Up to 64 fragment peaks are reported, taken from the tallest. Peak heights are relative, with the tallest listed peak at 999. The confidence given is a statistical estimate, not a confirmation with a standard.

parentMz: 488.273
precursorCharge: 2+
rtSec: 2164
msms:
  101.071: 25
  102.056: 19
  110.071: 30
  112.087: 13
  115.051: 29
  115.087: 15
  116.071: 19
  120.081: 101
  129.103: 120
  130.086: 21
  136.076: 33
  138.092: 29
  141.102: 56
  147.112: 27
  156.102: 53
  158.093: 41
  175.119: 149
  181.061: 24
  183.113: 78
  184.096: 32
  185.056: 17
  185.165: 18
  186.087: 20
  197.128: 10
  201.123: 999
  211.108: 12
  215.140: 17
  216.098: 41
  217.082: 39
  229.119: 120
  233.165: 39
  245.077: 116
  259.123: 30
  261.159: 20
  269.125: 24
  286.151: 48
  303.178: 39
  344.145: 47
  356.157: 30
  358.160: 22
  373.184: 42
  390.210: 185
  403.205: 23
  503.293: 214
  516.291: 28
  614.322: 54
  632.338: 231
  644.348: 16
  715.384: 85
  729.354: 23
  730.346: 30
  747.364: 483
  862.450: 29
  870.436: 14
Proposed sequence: IFAQINGGR, probability 90%
Mods: none
Molecular formula: C43H70N14O12
Calculated monoisotopic mass: 974.5298 Da
Intensity explained: 14%
Protein: Bifunctional oligoribonuclease/PAP phosphatase NrnA (FUT82_07670, A0A0B7H026)
Position in protein: 198-206
Precursor neutral mass: 974.531 Da
Peak identities: 175.12: y1 | 403.21: y4 | 516.29: y5 | 644.35: y6 | 715.38: y7 | 862.45: y8 | 261.16: b2 | 158.09: y1-NH3 | 233.17: a2 | 101.07: imm. Q | 112.09: imm. R-NH3 | 120.08: imm. F
Probably mixed in: DLDELSQR/2 at m/z 488.24, with 229.12: b2 | 303.18: y2 | 344.15: b3 | 390.21: y3 | 503.29: y4 | 632.34: y5 | 747.36: y6

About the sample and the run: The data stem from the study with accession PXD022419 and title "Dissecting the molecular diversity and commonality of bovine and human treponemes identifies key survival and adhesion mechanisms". Digestion enzyme: trypsin. Mass spectrometer used: Q Exactive.